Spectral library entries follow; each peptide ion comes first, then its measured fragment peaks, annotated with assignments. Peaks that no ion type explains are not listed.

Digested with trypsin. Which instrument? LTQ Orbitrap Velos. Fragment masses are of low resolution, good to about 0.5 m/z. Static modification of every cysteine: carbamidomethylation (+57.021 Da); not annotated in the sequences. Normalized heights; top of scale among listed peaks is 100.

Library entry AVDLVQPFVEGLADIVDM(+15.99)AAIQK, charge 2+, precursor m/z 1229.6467
399.33	15	b_4
470.27	5	a_5
498.34	11	b_5
530.42	11	y_5
626.44	14	b_6
627.46	7	b_6+i
677.31	12	y_6
792.42	15	y_7
870.47	13	b_8
871.50	8	b_8+i
891.44	16	y_8
916.96	6	y_17²⁺
969.48	10	b_9
981.27	16	y_18²⁺
1004.56	8	y_9
1070.74	5	a_10
1081.61	6	b_10-NH3
1098.61	13	b_10
1119.53	28	y_10
1120.54	12	y_10+i
1155.56	7	b_11
1190.58	50	y_11
1191.56	18	y_11+i
1303.81	5	y_12
1339.73	12	b_13
1340.62	5	b_13+i
1360.73	41	y_13
1361.81	20	y_13+i
1471.77	6	y_14-H2O
1489.81	33	y_14
1490.79	20	y_14+i
1567.85	10	b_15
1588.92	10	y_15
1666.90	12	b_16
1667.91	9	b_16+i
1832.89	100	y_17
1833.94	67	y_17+i
1943.92	6	y_18-NH3
1960.98	13	y_18
1961.86	17	y_18+i
Reliability: secure, 99%

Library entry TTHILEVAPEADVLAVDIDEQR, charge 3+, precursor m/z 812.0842
303.14	9	y_2
432.20	16	y_3
547.22	44	y_4
639.43	20	b_12²⁺
660.35	36	y_5
661.43	14	y_5+i
688.90	25	b_13²⁺
695.19	6	b_6
745.56	67	b_14²⁺
757.36	12	y_6-H2O
775.32	100	y_6
776.35	33	y_6+i
781.07	99	b_15²⁺
785.47	17	y_14²⁺
794.48	36	b_7
795.36	15	b_7+i
856.38	10	y_7-H2O
874.38	82	y_7
875.37	20	y_7+i
888.10	50	b_17²⁺
927.41	10	y_8-H2O
944.75	53	b_18²⁺
945.44	49	y_8
946.40	23	y_8+i
991.62	6	y_18²⁺
1002.16	43	b_19²⁺
1058.48	30	y_9
1059.50	12	y_9+i
1066.77	23	b_20²⁺
1130.73	18	b_21²⁺
Reliability: secure, 99%